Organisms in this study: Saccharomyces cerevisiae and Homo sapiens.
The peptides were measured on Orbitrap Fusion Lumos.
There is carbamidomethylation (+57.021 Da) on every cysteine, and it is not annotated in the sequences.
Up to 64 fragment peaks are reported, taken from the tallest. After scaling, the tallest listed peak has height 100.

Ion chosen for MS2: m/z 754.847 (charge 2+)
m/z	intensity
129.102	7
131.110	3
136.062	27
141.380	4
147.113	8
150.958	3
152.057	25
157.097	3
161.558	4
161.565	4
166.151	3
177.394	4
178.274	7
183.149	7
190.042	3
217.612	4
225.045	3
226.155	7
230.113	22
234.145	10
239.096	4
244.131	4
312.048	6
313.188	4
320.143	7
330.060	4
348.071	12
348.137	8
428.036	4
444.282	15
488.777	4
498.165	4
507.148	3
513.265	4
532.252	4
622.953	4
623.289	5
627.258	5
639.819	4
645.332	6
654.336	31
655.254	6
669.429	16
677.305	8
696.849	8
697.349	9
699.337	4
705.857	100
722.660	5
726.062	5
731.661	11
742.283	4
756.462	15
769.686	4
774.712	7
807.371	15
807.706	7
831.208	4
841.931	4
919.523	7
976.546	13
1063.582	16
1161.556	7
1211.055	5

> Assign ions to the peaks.
705.857 [precursor-H3PO4^2+]; 1063.582 [y10]; 669.429 [y6]; 444.282 [y4]; 756.462 [y7]; 976.546 [y9]; 234.145 [y2]; 147.113 [y1]; 348.137 [b3-H3PO4]; 919.523 [y8]; 129.102 [y1-H2O]; 655.254 [b6-H3PO4]; 313.188 [internal SPK]; 488.777 [y9^2+]; 742.283 [b7-H3PO4]

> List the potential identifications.
- MS[+79.9663]FSGYSPKPISK: confident

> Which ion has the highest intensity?
m/z 705.857: precursor-H3PO4^2+, the whole peptide after loss of phosphoric acid.

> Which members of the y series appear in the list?
y1, y2, y4, y6, y7, y8, y9 and y10.

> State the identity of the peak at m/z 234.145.
m/z 234.145 is assigned as y2, that is, the last 2 residues (SK), charge 1+.